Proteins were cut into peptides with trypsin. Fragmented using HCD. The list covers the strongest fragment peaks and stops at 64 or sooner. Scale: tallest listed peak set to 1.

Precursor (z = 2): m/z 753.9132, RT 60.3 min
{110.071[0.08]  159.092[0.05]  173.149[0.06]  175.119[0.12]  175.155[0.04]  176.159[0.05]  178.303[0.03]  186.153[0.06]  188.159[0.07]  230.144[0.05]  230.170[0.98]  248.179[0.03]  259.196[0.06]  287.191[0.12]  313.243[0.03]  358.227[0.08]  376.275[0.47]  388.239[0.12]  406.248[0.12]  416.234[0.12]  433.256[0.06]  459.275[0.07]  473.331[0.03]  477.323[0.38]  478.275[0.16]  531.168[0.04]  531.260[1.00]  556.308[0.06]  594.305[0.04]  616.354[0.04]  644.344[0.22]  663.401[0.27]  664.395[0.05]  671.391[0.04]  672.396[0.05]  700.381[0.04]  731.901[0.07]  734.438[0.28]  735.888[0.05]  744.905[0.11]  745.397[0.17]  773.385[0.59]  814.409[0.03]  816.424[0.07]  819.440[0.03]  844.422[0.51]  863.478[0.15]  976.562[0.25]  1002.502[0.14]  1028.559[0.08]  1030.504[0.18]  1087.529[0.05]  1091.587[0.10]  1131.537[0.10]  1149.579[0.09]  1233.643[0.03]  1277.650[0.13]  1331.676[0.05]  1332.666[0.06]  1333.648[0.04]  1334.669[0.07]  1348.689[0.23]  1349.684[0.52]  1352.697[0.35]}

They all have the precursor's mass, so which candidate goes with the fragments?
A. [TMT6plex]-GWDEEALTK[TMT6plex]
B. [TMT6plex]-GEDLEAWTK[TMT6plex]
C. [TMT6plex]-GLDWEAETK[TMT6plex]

B, peptide [TMT6plex]-GEDLEAWTK[TMT6plex]. b and y ion matches: 5 for A, 15 for B and 5 for C.

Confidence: almost certain, 99%
Marked peaks:
159.092,W immonium
230.170,whole tag
259.196,a1
287.191,b1
376.275,y1
388.239,a2
416.234,b2
477.323,y2
531.260,b3
644.344,b4
663.401,y3
734.438,y4
744.905,p-H2O++
745.397,p-NH3++
773.385,b5
816.424,a6
844.422,b6
863.478,y5
976.562,y6
1002.502,a7
1030.504,b7
1091.587,y7
1131.537,b8